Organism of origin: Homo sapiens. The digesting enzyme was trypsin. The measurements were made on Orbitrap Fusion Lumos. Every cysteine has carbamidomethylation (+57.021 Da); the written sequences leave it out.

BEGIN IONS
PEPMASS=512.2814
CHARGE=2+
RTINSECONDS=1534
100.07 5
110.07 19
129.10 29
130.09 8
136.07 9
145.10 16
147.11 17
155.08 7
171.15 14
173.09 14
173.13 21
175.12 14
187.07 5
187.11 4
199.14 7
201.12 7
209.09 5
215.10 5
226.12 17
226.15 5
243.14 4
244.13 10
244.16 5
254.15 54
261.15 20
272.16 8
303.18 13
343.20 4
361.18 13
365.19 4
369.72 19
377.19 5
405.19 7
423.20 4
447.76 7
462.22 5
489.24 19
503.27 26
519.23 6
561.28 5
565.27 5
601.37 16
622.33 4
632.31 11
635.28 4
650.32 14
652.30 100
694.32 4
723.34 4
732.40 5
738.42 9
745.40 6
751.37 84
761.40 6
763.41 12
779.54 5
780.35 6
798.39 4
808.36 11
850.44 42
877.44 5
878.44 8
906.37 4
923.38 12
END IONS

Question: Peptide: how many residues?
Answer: Length: 10 residues.

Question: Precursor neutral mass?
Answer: Taking the proton mass 1.00728 off the m/z and then multiplying by 2 gives 1022.548 Da.

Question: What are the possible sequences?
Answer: EGVHGGLINK (99%)

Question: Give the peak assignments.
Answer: 110.07 immonium H, 129.10 y1-H2O, 130.09 y1-NH3, 147.11 y1, 187.07 b2, 243.14 y2-H2O, 244.13 y2-NH3, 261.15 y2, 365.19 int. HGGL, 369.72 y7++, 405.19 b4-H2O, 447.76 y9++, 503.27 precursor-H2O++, 519.23 b6-H2O, 601.37 y6, 622.33 a7, 632.31 b7-H2O, 650.32 b7, 738.42 y7, 745.40 b8-H2O, 763.41 b8, 877.44 b9
Apparently also in the isolation window: ATVVYQGER (2+, m/z 511.77): 173.09 b2, 175.12 y1, 272.16 b3, 361.18 y3, 489.24 y4, 652.30 y5, 751.37 y6, 850.44 y7